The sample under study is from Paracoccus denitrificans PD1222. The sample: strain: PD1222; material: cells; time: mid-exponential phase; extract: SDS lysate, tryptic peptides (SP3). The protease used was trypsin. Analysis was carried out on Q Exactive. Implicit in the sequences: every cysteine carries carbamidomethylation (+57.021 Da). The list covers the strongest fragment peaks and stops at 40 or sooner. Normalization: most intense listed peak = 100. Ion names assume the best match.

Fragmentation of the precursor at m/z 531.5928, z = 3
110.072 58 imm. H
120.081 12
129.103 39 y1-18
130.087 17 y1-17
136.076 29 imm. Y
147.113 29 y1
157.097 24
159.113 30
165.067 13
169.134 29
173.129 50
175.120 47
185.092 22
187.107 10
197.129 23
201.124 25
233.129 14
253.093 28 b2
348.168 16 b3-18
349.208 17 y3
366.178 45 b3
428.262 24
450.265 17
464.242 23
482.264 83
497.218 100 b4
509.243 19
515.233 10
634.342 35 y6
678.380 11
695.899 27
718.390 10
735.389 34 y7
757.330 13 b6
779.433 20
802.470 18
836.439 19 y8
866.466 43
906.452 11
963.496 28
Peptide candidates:
#1 HDIMPYTTGIDTTK, confident
Modifications: none; Calculated mass: 1591.7552 Da; Mass error: +0.9 ppm; Measured neutral mass: 1591.757 Da; Order taken from the database: H1-D2, P5-Y6, G9-D11